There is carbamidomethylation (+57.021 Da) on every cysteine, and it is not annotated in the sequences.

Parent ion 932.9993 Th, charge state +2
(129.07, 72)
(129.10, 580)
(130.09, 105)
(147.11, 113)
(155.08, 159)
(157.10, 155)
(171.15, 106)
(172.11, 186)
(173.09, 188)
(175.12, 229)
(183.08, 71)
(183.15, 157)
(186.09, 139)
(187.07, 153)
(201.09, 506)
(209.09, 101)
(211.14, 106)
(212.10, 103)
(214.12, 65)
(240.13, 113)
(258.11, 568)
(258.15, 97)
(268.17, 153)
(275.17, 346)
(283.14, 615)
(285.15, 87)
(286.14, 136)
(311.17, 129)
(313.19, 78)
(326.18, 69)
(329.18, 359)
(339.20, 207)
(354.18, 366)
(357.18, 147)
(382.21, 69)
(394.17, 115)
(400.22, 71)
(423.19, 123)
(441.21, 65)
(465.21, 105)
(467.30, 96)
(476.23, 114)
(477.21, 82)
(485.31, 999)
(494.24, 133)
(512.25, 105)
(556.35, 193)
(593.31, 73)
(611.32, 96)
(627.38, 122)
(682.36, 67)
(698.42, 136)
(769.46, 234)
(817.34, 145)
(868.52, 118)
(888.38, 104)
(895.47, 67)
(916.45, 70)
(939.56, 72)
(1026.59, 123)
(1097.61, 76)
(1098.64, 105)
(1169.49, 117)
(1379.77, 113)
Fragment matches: y1 = 147.11, y3 = 275.17, y5 = 485.31, y6 = 556.35, y7 = 627.38, y8 = 698.42, y9 = 769.46, y10 = 868.52, y11 = 939.56, y12 = 1026.59, y16 = 1379.77, b2 = 201.09, b3 = 258.11, b4 = 357.18, y1-H2O = 129.10, y1-NH3 = 130.09, y3-NH3 = 258.15, b2-H2O = 183.08, a2 = 173.09, a4 = 329.18, int(AAA) = 214.12, int(AAP) = 240.13, int(PLG) = 268.17, int(PGQ) = 283.14, int(AAAA) = 285.15, int(EGV) = 286.14, int(AAAP) = 311.17, int(AVAA) = 313.19, int(APLG) = 339.20, int(PGQA) = 354.18, int(PGQAS) = 441.21, int(PGQASA) = 512.25
Matches:
#1 AEGVEPGQASAVAAAAPLGAK (0.99)
Modifications: none; Monoisotopic mass: 1863.9690 Da; Backbone bonds with an ion: 14 of 20; Order not fixed by the main ion series: A1-E2, P6-A9, P17-L18, G19-A20
Likely co-fragmented peptide: VVEGLTVGSHAPEDWDR/2 at m/z 933.96, with y1 = 175.12, y3 = 476.23, y6 = 817.34, y7 = 888.38, y10 = 1169.49

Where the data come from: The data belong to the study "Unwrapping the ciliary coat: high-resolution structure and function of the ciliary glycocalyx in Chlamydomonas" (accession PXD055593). The sample under study is from Chlamydomonas reinhardtii. The study characterises the ciliary glycocalyx of Chlamydomonas reinhardtii, whose main component is the mucin-like glycoprotein FMG1B, using cryo-EM, cryo-ET and proteomics, and compares wild type with fmg1b and fmg1a-fmg1b mutants. The runs deposited here are in-source CID LC-MS/MS analyses of isolated cilia from the wild-type strain, used to identify N-glycosites of FMG1B. The sample: strain: M32; genotype: wild type; material: isolated cilia. The proteins underwent trypsin digestion. Instrument: Q Exactive HF, HCD.